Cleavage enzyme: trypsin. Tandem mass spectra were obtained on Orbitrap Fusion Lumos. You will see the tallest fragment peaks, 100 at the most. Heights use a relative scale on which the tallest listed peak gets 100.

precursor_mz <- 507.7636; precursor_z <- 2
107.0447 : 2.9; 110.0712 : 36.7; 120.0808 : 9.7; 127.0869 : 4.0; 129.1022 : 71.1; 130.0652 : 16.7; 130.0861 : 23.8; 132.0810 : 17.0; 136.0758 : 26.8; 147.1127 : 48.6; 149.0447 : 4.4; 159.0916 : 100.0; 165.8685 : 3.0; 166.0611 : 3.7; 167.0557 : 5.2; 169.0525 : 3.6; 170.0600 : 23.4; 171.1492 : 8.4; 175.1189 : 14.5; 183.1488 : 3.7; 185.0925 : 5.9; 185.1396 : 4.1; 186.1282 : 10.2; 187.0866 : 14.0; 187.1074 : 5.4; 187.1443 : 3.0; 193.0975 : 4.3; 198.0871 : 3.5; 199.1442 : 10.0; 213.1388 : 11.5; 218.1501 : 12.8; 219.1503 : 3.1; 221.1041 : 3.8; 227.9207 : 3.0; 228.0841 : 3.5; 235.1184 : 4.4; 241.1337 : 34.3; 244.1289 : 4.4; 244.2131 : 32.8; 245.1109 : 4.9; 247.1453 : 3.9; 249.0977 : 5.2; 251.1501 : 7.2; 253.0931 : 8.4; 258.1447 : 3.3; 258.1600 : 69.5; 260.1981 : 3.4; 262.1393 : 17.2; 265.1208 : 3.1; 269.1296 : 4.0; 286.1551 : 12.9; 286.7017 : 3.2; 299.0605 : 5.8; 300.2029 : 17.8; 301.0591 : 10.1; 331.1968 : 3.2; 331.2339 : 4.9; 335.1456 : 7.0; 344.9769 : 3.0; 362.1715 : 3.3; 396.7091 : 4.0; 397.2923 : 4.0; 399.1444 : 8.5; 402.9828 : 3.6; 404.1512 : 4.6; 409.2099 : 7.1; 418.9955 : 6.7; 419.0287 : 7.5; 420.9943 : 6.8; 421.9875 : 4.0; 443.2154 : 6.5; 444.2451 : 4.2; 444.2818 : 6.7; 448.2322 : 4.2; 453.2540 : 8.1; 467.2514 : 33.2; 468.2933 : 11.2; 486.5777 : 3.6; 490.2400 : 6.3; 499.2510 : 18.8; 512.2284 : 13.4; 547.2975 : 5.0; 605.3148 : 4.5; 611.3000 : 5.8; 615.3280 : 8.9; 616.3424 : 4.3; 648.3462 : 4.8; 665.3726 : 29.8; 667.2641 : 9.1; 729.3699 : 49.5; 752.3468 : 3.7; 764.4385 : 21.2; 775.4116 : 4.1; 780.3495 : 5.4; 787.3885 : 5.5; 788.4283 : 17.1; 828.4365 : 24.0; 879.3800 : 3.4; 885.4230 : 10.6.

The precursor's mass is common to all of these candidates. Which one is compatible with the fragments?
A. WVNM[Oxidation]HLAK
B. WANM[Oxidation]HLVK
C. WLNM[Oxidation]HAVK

Which one? A, WVNM[Oxidation]HLAK. The matched b and y ions number 8 for A, 2 for B and 2 for C.

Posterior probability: 99%
Fragment assignments:
ion	m/z
H immonium	110.0712
y1-H2O	129.1022
y1-NH3	130.0861
y1	147.1127
W immonium	159.0916
y2	218.1501
a2	258.1600
b2	286.1551
y3	331.2339
internal NM[Oxidation]H	399.1444
y4	468.2933
precursor-NH3²⁺	499.2510
internal NM[Oxidation]HL	512.2284
y5	615.3280
y6-CH4SO	665.3726
b5-NH3	667.2641
y6	729.3699
y7-CH4SO	764.4385
b6-NH3	780.3495
y7	828.4365